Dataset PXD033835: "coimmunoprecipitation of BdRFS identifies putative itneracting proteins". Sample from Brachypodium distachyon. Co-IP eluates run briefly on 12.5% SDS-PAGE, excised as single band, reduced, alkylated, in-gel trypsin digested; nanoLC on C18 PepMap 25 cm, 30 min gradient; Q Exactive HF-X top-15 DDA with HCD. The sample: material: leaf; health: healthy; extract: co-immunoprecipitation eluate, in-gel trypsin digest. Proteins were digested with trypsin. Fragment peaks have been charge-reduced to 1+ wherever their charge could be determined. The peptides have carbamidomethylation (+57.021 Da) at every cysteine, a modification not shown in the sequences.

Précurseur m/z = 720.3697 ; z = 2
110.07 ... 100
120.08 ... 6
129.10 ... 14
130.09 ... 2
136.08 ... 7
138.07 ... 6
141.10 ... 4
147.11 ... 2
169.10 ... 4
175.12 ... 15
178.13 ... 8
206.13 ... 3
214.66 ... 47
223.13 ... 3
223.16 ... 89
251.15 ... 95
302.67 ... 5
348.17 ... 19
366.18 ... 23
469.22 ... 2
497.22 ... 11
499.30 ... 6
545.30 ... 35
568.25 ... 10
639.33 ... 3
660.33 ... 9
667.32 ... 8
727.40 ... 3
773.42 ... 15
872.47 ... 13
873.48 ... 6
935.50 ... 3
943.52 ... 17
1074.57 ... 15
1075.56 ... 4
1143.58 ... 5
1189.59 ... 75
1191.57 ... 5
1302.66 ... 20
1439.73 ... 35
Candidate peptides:
1. HLDMAVLDGS(+27.99)VVR (85%)
Bond coverage: 9 of 12
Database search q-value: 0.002
Protein: Uncharacterized protein (LOC100827723, I1IQE0)
Protein positions: 181-193
Precursor neutral mass: 1438.725 Da
Fragment matches: 110.07 = immonium H, 175.12 = y1, 223.16 = a2, 251.15 = b2, 348.17 = b3-18, 366.18 = b3, 469.22 = a4, 497.22 = b4, 545.30 = y5, 568.25 = b5, 660.33 = y6, 667.32 = b6, 773.42 = y7, 943.52 = y9, 1074.57 = y10, 1189.59 = y11, 1302.66 = y12, 1439.73 = precursor